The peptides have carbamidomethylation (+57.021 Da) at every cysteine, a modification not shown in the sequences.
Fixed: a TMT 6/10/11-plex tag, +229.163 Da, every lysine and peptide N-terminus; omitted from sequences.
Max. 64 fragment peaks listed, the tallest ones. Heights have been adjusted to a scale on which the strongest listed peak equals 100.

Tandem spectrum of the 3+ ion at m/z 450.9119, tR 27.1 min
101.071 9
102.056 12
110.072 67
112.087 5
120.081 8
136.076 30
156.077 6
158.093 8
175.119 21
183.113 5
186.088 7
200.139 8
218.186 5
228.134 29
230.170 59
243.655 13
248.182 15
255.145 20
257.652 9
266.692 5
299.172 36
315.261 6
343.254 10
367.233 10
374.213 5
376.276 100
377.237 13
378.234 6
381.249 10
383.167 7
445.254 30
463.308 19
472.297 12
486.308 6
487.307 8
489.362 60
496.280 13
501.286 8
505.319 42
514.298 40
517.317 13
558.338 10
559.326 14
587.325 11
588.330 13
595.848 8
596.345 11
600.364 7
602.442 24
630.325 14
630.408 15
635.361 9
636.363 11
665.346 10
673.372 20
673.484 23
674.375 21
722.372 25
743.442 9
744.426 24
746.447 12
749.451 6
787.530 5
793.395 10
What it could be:
  EAAEYIAQAR - strong, 90%
Mods: only the fixed ones | Chemical formula: C56[13C]4H96N15[15N]O19 | Monoisotopic mass: 1349.7142 Da | Explained intensity: 20% | Backbone bonds with an ion: 6 of 9 | Source protein: Peroxisomal biogenesis factor 3 (Pex3, Q9JJK4) | Species: Rattus norvegicus | Residues the ladder does not order: E1-A3, Q8-A9
Peak assignments: whole tag = 230.170; immonium Y = 136.076; y4 = 445.254; y1 = 175.119; b4 = 630.325; immonium E = 102.056; y5 = 558.338; b5 = 793.395; immonium Q = 101.071; b3 = 501.286; y1-NH3 = 158.093; y3 = 374.213; immonium R-NH3 = 112.087

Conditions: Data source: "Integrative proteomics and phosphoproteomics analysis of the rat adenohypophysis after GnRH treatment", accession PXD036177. The sample material stems from Rattus norvegicus. Sample conditions: material: adenohypophysis; multiplexed conditions: negative control and GnRH (gonadorelin) treated. Proteolytic enzyme: trypsin. These are HCD spectra acquired on Q Exactive HF.